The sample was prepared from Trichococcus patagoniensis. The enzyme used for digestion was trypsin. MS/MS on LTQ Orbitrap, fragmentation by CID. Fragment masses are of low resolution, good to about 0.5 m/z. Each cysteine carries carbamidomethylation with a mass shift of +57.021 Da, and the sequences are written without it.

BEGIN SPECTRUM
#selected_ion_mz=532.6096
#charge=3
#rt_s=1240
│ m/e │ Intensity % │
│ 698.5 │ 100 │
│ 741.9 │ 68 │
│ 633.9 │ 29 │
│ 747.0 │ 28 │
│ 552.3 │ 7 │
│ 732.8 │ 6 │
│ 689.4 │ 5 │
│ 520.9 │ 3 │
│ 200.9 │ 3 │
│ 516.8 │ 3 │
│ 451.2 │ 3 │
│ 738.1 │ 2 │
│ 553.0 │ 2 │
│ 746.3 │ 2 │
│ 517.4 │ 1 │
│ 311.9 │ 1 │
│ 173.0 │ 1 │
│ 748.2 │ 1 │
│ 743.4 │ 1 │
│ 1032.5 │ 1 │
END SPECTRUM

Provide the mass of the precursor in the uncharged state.
1594.807 Da = 3 × (m/z − 1.00728).

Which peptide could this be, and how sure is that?
  LSEYAMQLQEKQK [0.99]

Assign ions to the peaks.
mz,ion
200.9,b2
451.2,y7²⁺
516.8,y8²⁺
552.3,y9²⁺
633.9,y10²⁺
689.4,y11-H2O²⁺
698.5,y11²⁺
732.8,y12-H2O²⁺
741.9,y12²⁺
1032.5,y8

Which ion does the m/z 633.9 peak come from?
Assignment for m/z 633.9: y10²⁺, i.e. the last 10 residues (YAMQLQEKQK), charge 2+.

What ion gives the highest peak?
The ion at m/z 698.5 is y11²⁺, corresponding to the last 11 residues (EYAMQLQEKQK), charge 2+.

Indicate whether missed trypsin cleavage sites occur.
1 missed: after K11.

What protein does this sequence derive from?
Small ribosomal subunit protein uS4 (rpsD, A0A2T5IR70), residues 44 to 56.